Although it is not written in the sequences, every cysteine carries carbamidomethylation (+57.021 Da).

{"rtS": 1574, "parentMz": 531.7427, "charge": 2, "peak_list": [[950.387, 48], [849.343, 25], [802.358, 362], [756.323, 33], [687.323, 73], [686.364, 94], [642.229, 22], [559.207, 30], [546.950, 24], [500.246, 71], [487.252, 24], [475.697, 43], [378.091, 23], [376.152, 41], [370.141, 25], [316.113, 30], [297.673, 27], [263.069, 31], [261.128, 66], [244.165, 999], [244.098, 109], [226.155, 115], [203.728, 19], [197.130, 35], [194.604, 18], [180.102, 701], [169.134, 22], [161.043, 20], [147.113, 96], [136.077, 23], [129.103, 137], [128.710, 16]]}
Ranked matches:
1. LM[+15.9949]DAEQDPK | 99%
Chemical formula: C43H71N11O18S | Mass error: +0.9 ppm | Bonds covered: 5 of 8 | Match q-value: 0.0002 | Measured neutral mass: 1061.471 Da
Matched peaks:
mz,ion
129.10,y1-H2O
147.11,y1
197.13,b2-CH4SO
226.16,y2-H2O
244.17,y2
261.13,b2
263.07,internal M[+15.9949]D
316.11,internal DAE
376.15,b3
487.25,y4
802.36,y7

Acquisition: Sampled organism(s): Drosophila melanogaster. Digested with trypsin. Run on Q Exactive.